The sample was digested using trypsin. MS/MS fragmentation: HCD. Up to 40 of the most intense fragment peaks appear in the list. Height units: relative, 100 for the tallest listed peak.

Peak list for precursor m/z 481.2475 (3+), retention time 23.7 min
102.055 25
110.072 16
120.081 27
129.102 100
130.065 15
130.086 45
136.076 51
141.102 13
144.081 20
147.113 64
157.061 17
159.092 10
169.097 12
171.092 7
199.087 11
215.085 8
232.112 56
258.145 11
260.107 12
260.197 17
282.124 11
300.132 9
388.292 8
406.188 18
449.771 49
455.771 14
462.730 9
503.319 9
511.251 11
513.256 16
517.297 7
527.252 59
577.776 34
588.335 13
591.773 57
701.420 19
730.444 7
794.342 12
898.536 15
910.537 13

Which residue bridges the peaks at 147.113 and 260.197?
For a gap of 113.084, the match is leucine or isoleucine (L/I), with residue mass 113.084.

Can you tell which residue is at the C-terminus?
Lysine [K].

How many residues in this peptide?
11 residues long.

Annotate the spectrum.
{"147.113": "y1 +K", "260.197": "y2 +L", "406.188": "b6^2+", "462.730": "b7^2+ +L", "527.252": "b8^2+ +E", "591.773": "b9^2+ +E", "129.102": "y1-18", "130.086": "y1-17", "794.342": "b6-17", "102.055": "immonium E"}

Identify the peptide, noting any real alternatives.
(pyro)-QRREEELEELK
How sure: 99%